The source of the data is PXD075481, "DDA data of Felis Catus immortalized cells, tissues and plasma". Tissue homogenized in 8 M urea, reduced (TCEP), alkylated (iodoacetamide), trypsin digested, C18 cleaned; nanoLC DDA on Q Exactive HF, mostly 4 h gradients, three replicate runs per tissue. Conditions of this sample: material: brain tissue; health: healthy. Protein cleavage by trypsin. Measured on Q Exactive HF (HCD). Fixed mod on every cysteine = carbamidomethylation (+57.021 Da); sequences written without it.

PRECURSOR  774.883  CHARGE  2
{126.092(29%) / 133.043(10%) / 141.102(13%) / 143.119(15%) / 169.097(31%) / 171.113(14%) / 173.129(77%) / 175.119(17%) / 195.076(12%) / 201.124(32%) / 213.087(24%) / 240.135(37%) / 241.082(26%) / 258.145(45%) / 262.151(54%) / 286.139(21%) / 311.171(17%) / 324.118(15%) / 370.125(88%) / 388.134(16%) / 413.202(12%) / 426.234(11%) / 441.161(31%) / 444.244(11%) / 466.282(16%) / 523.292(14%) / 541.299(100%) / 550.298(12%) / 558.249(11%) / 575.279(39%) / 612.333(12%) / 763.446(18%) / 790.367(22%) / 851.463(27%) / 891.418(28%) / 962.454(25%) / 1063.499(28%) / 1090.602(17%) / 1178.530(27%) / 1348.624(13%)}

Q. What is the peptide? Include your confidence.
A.
* SIGLDTATSQPTDSR [secure, 99%]

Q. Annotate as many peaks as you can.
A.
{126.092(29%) [?] / 133.043(10%) [?] / 141.102(13%) [?] / 143.119(15%) [IG-CO internal] / 169.097(31%) [?] / 171.113(14%) [IG internal] / 173.129(77%) [a2] / 175.119(17%) [y1] / 195.076(12%) [?] / 201.124(32%) [b2] / 213.087(24%) [?] / 240.135(37%) [b3-H2O] / 241.082(26%) [?] / 258.145(45%) [b3] / 262.151(54%) [y2] / 286.139(21%) [GLD internal] / 311.171(17%) [?] / 324.118(15%) [?] / 370.125(88%) [?] / 388.134(16%) [?] / 413.202(12%) [?] / 426.234(11%) [?] / 441.161(31%) [?] / 444.244(11%) [?] / 466.282(16%) [?] / 523.292(14%) [?] / 541.299(100%) [?] / 550.298(12%) [?] / 558.249(11%) [y5-NH3] / 575.279(39%) [y5] / 612.333(12%) [?] / 763.446(18%) [?] / 790.367(22%) [y7] / 851.463(27%) [?] / 891.418(28%) [y8] / 962.454(25%) [y9] / 1063.499(28%) [y10] / 1090.602(17%) [?] / 1178.530(27%) [y11] / 1348.624(13%) [y13]}

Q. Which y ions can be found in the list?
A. y1, y2, y5, y7, y8, y9, y10, y11 and y13.